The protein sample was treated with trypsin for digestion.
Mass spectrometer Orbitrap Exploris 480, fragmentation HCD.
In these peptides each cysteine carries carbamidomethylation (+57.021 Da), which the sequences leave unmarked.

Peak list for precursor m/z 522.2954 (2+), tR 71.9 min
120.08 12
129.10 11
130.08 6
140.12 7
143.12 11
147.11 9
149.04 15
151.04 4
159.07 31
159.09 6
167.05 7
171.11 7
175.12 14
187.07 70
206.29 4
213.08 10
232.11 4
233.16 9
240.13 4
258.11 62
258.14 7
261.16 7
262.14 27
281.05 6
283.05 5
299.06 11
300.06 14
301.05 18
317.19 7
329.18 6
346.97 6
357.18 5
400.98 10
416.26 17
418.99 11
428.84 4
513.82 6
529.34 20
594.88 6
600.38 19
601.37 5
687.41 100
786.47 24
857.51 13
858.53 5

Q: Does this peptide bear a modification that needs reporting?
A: No, nothing to report.

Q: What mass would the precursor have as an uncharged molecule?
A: Evaluating 2 × (m/z − 1.00728) gives 1042.576 Da.

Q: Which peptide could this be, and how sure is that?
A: DAAVSAIVAAR, probability 99%

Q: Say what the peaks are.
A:
y1: 175.12
y3: 317.19
y4: 416.26
y5: 529.34
y6: 600.38
y7: 687.41
y8: 786.47
y9: 857.51
b2: 187.07
b3: 258.11
b4: 357.18
a2: 159.07
a4: 329.18
AV-28 internal: 143.12
AV internal: 171.11
AVS-18 internal: 240.13
AVS internal: 258.14

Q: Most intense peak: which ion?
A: mz=687.41; ion=y7; description=the last 7 residues (SAIVAAR), charge 1+